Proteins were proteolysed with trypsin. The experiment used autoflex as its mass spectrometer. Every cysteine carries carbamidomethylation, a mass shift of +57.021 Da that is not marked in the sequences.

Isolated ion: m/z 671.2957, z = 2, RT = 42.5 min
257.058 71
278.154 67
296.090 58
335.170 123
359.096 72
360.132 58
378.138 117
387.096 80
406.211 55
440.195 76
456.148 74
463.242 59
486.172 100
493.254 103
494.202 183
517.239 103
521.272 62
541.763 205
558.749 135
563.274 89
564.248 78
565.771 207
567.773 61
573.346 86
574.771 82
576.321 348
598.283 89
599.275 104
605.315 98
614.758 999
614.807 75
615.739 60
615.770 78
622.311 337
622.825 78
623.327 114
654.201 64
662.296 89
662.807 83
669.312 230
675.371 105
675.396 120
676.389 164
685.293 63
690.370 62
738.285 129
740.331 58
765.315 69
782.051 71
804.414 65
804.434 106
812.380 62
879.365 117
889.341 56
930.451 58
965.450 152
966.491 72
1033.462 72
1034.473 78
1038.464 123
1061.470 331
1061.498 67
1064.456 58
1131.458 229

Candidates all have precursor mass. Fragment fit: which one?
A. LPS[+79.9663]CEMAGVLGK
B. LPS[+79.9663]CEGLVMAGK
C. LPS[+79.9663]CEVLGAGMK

Candidate C.

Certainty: 99%
Annotated peaks: 278.15 = y2, 335.17 = y3, 360.13 = b3-H2O, 378.14 = b3, 406.21 = y4, 440.20 = b4-H3PO4, 463.24 = y5, 517.24 = y10-H3PO4++, 565.77 = y11-H3PO4++, 576.32 = y6, 614.76 = y11++, 622.31 = p-H3PO4++, 662.30 = p-H2O++, 675.40 = y7, 804.43 = y8, 879.37 = b7, 1033.46 = y10-H3PO4, 1034.47 = y10-H3PO4 M+1, 1064.46 = b10, 1131.46 = y10